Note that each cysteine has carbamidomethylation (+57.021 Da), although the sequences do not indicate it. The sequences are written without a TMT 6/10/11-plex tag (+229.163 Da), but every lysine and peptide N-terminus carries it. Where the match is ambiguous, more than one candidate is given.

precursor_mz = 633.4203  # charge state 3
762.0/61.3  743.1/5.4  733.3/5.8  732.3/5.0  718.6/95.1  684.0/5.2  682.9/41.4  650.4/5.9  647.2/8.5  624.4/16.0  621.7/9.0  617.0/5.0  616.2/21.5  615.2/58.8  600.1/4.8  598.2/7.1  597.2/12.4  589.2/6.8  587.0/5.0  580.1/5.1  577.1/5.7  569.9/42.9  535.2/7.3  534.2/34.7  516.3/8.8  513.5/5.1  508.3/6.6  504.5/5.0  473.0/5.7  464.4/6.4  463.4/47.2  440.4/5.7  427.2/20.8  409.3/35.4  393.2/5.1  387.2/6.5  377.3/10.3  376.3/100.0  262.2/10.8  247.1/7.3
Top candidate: LQLVGITALLLASK
Match probability: 90%
Formula: C83[13C]8H162N18[15N]2O22 | Precursor mass error: +0.5 ppm | Cleavages seen: 9 of 13 | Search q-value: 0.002 | From protein: G2/mitotic-specific cyclin-B2 (CCNB2, O95067) | Order not shown by the fragments: L1-G5
Peak labels: y1 at 376.3; y1 iso1 at 377.3; b6 2+ at 427.2; y2 at 463.4; y2 iso1 at 464.4; y7 2+ at 473.0; b8 2+ at 513.5; y3-H2O at 516.3; y3 at 534.2; y3 iso1 at 535.2; b9 2+ at 569.9; y9 2+ at 580.1; y4 at 647.2; b11 2+ at 682.9; b12 2+ at 718.6; b13 2+ at 762.0

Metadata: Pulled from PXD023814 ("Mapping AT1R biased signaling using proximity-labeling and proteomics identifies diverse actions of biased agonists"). Species sampled: Homo sapiens. Sample conditions: material: cells (streptavidin-enriched proximity-labeled proteins); genotype: doxycycline-inducible AT1R-APEX overexpression; extract: biotin-streptavidin enrichment; method: TMT multiplexed labeling, Orbitrap. The peptides result from digestion with trypsin. Fragmentation = CID. Fragment masses are of low resolution, good to about 0.5 m/z.